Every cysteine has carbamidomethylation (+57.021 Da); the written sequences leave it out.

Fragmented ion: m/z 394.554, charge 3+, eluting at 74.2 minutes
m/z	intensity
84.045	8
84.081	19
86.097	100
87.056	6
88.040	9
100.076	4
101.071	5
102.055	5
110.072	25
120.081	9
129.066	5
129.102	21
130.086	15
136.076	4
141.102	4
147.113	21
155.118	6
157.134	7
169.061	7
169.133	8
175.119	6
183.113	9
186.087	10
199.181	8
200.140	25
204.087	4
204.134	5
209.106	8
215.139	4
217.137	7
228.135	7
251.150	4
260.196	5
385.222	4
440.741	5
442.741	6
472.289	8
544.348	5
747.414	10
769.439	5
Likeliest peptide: NLGQAGMHLLK (probable, 90%)
Mods: none | Intensity explained: 67% | Cleavages seen: 4 of 10 | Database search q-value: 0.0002 | Species: Caenorhabditis elegans | Observed mass: 1180.640 Da | Order not shown by the fragments: N1-L2, G3-Q4, A5-L9
Peak labels:
- y1 +K, 147.113
- y2 +L, 260.196
- y7, 769.439
- y7^2, 385.222
- b2 +NL, 228.135
- y1-18, 129.102
- y1-17, 130.086
- y8-17^2, 440.741
- a1, 87.056
- a2, 200.140
- int AG, 129.066
- int GQ, 186.087
- int HL, 251.150
- Q-17 immonium, 84.045
- K-17 immonium, 84.081
- L/I immonium, 86.097
- Q immonium, 101.071
- H immonium, 110.072

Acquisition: The study's record names Caenorhabditis elegans and Homo sapiens. Proteins were digested with trypsin. For these measurements the instrument was Q Exactive HF and fragmentation was done by HCD.